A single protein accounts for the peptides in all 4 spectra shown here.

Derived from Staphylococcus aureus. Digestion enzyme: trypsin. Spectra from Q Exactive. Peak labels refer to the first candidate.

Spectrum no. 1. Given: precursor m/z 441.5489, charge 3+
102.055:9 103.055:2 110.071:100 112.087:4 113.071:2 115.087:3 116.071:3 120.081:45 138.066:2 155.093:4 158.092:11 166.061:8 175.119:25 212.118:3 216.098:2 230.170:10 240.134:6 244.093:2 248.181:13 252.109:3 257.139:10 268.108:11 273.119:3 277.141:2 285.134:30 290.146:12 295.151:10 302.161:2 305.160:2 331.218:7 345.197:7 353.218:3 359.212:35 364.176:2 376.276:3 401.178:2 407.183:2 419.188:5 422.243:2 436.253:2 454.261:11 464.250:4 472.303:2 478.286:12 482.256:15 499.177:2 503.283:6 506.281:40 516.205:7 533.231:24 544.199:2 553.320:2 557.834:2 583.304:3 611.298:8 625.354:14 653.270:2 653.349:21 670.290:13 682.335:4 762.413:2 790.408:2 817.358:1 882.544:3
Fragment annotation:
ion	m/z
immonium E	102.055
immonium H	110.071
immonium R-NH3	112.087
immonium F	120.081
y1-NH3	158.092
y1	175.119
int. NE-CO	216.098
tag ion	230.170
int. NE	244.093
int. HN	252.109
int. FH-CO	257.139
y2-NH3	273.119
int. FH	285.134
y2	290.146
a1	331.218
b1	359.212
y3-H2O	401.178
y3	419.188
a2	478.286
b2	506.281
y4-NH3	516.205
y4	533.231
a3	625.354
y5-NH3	653.270
b3	653.349
y5	670.290
a4	762.413
b4	790.408
y6	817.358
Possible identities:
1. (tmt)-EFFHNEDR (almost certain, 99%)

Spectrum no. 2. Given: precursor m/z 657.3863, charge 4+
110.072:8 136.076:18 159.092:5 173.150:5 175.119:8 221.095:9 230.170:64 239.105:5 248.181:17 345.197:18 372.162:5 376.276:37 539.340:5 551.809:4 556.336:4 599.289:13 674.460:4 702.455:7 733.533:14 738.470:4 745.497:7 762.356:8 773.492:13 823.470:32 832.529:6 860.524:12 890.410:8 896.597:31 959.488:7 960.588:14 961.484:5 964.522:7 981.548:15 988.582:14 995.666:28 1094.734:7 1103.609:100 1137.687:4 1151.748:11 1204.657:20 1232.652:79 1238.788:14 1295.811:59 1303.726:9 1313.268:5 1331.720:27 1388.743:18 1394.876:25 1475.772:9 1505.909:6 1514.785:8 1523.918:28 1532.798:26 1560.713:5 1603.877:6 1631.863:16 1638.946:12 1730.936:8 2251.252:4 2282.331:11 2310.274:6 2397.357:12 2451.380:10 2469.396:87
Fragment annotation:
ion	m/z
immonium Y	136.076
tag ion	230.170
b1	345.197
y1	376.276
a2	674.460
b2	702.455
y2	733.533
a3	745.497
b3	773.492
a4	832.529
b4	860.524
y3	896.597
a5	960.588
b5	988.582
y4	995.666
y5	1094.734
b6	1103.609
y6	1151.748
a7	1204.657
b7	1232.652
y7	1238.788
y8	1295.811
a8	1303.726
b8	1331.720
b9	1388.743
y9	1394.876
b10	1475.772
y10-H2O	1505.909
b11-H2O	1514.785
y10	1523.918
b11	1532.798
a12	1603.877
b12	1631.863
y11	1638.946
b13	1730.936
b15	2251.252
y15	2282.331
Possible identities:
1. (tmt)-DK(tmt)ASQDEVGSGVVYK(tmt)K(tmt) (almost certain, 99%)

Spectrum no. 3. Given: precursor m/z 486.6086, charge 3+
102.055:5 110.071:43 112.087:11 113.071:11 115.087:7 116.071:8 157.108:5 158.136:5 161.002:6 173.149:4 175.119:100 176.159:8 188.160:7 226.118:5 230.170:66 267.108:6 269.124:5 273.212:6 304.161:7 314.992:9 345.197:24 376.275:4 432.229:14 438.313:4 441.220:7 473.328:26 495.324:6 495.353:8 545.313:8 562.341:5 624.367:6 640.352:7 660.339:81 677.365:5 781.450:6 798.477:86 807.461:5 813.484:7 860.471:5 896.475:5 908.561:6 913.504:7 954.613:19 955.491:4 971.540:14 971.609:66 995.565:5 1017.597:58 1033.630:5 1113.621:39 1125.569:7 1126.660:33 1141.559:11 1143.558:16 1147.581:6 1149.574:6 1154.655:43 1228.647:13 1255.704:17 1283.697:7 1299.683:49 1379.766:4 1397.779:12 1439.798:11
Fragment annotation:
ion	m/z
immonium E	102.055
immonium H	110.071
immonium R-NH3	112.087
y1-H2O	157.108
y1	175.119
tag ion	230.170
int. HE	267.108
y2	304.161
b1	345.197
b2	432.229
y3	441.220
int. K(tmt)H	495.324
b3	545.313
int. K(tmt)HE	624.367
b4	660.339
y4-NH3	781.450
y4	798.477
y5-NH3	896.475
y5	913.504
b5	1017.597
y7	1113.621
a6	1126.660
b6	1154.655
a7	1255.704
b7	1283.697
Possible identities:
1. (tmt)-DSIDK(tmt)HER (almost certain, 99%)

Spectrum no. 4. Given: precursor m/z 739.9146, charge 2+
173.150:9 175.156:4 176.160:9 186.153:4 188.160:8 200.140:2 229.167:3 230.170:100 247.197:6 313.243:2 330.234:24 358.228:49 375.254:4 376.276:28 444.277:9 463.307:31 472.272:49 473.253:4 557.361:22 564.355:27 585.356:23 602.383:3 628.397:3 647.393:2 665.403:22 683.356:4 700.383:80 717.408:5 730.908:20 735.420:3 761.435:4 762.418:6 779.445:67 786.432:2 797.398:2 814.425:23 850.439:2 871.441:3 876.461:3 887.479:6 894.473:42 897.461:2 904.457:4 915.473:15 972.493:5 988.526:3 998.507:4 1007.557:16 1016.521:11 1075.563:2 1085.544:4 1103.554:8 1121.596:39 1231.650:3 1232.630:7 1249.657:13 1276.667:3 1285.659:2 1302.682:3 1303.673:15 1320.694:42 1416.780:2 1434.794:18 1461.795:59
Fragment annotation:
ion	m/z
tag ion	230.170
a1	330.234
b1	358.228
y1	376.276
a2	444.277
y2	463.307
b2	472.272
a3	557.361
y3	564.355
b3	585.356
y4-H2O	647.393
y4	665.403
b4-NH3	683.356
b4	700.383
precursor-H2O++	730.908
y5-H2O	761.435
y5-NH3	762.418
y5	779.445
a5	786.432
b5-NH3	797.398
b5	814.425
y6-H2O	876.461
a6	887.479
y6	894.473
b6-H2O	897.461
b6	915.473
a7	988.526
b7-H2O	998.507
y7	1007.557
b7	1016.521
a8	1075.563
b8-H2O	1085.544
b8	1103.554
y8	1121.596
Possible identities:
1. (tmt)-QNIDNTTSK(tmt) (almost certain, 99%)

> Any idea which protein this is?
Serine protease HtrA-like (SAV1023, Q99V70).

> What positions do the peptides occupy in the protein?
EFFHNEDR (20-27), QNIDNTTSK (38-46), DSIDKHER (55-62), DKASQDEVGSGVVYKK (477-492).

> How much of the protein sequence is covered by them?
Residue count: 41 covered of 769 total (5%).